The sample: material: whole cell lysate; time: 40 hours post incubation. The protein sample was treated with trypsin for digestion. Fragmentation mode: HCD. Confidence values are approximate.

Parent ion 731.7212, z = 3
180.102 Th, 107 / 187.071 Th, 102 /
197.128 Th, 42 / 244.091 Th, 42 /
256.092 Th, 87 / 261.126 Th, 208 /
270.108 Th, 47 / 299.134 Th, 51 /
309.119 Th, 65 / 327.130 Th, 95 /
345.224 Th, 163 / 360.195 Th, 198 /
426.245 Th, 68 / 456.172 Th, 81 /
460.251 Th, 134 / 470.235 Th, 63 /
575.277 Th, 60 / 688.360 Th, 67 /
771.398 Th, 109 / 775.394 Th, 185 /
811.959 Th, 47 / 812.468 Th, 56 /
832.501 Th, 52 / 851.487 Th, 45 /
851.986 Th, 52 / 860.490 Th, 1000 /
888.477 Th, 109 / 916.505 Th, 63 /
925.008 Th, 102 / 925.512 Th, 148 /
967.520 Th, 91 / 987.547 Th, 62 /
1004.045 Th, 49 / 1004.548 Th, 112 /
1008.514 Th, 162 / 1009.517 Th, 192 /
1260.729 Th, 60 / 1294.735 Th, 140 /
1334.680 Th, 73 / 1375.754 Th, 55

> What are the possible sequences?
{"ADGTEPTARPPLVISLDDAVR": "near certain"}

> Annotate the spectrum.
* 187.071 = b2
* 244.091 = b3
* 327.130 = b4-H2O
* 345.224 = y3
* 426.245 = internal PTAR
* 456.172 = b5-H2O
* 460.251 = y4
* 575.277 = y5
* 688.360 = y6
* 775.394 = y7
* 811.959 = y15++
* 812.468 = y15++ iso1
* 851.487 = y16-H2O++
* 851.986 = y16-H2O++ iso1
* 860.490 = y16++
* 888.477 = y8
* 916.505 = y17-NH3++
* 925.008 = y17++
* 925.512 = y17++ iso1
* 987.547 = y9
* 1004.045 = y19++
* 1004.548 = y19++ iso1
* 1294.735 = y12

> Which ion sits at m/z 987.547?
The annotation at m/z 987.547 is y9, which stands for the last 9 residues (VISLDDAVR), charge 1+.

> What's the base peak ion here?
Ion y16++ is the peak at m/z 860.490: the last 16 residues (PTARPPLVISLDDAVR), charge 2+.

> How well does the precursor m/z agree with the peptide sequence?
Since the calculated m/z is 731.7218, the error works out to -0.9 ppm.